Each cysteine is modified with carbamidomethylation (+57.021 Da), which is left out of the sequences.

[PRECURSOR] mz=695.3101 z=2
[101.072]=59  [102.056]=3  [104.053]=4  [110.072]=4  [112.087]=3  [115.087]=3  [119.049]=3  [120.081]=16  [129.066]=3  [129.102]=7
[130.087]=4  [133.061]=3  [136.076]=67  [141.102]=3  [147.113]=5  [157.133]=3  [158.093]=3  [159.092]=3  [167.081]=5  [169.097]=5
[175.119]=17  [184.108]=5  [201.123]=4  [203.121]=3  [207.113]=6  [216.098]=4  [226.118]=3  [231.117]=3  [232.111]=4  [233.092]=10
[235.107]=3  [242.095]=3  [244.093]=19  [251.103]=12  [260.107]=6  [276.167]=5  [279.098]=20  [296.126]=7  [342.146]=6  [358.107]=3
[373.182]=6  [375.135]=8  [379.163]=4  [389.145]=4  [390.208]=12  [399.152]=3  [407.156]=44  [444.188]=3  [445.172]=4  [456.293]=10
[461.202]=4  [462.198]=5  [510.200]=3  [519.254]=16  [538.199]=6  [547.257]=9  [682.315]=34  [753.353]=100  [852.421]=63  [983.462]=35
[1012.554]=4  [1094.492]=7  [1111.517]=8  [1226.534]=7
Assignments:
175.119 y1 +R
276.167 y2 +T
390.208 y3 +N
519.254 y4 +E
682.315 y5 +Y
753.353 y6 +A
852.421 y7 +V
983.462 y8 +M
1111.517 y9 +Q
279.098 b2 +YD
407.156 b3 +Q
538.199 b4 +M
158.093 y1-NH3
373.182 y3-NH3
1094.492 y9-NH3
547.257 y9-H2O++
389.145 b3-H2O
251.103 a2
379.163 a3
510.200 a4
203.121 int. MV-CO
207.113 int. AY-CO
216.098 int. NT
231.117 int. MV
232.111 int. QM-CO
235.107 int. AY
244.093 int. DQ
260.107 int. QM
375.135 int. DQM
101.072 immonium Q
102.056 immonium E
104.053 immonium M
112.087 immonium R-NH3
136.076 immonium Y
Interpretation: YDQMVAYENTR (99%)
Mods: none | Matched intensity: 80% | Cleavages seen: 9 of 10 | Neutral mass: 1388.606 Da | Stretches of unproven order: Y1-D2

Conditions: Enzyme: trypsin. Precursor fragmentation: HCD.